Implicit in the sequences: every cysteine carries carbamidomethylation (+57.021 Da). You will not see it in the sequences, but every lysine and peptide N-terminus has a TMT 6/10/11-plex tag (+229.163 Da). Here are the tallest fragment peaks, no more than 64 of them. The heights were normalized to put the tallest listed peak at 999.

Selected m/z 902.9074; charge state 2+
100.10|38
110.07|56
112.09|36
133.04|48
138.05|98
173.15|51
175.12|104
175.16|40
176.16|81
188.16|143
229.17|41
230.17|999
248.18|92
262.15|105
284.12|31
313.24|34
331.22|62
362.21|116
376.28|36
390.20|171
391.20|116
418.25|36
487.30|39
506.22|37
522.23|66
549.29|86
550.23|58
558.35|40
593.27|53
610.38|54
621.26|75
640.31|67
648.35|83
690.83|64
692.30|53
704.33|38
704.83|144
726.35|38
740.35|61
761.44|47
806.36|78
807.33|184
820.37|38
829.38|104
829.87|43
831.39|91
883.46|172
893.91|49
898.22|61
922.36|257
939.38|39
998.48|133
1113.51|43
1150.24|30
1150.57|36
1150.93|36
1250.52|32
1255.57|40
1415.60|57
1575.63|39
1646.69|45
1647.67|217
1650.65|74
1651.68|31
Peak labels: [(883.46, "y5"), (998.48, "y6 +D"), (1113.51, "y7 +D"), (1255.57, "y9 +AA"), (1415.60, "y10 +C"), (390.20, "b1 +C"), (550.23, "b2 +C"), (621.26, "b3 +A"), (692.30, "b4 +A"), (807.33, "b5 +D"), (922.36, "b6 +D"), (640.31, "b7 2+ +K"), (704.83, "b8 2+ +E"), (740.35, "b9 2+ +A"), (820.37, "b10 2+ +C"), (362.21, "a1"), (522.23, "a2"), (593.27, "a3"), (893.91, "p-H2O 2+"), (558.35, "internal-KEA"), (133.04, "C(cam) immonium"), (230.17, "tag ion")]
Shortlist:
1. CCAADDKEACF - 0.99
Chemical formula: C68[13C]8H119N17[15N]2O25S3 | Calculated mass: 1803.7996 Da | Precursor mass error: +0.4 ppm | Matched intensity: 53% | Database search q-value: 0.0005 | Taxon: Bos taurus | Neutral mass: 1803.800 Da | Cleavage: one end was not made by the enzyme | Order not fixed by the main ion series: none

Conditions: Derived from Bos taurus. Conditions of this sample: strain: Holstein; material: blood plasma. Protein cleavage by trypsin. Measured on Q Exactive Plus.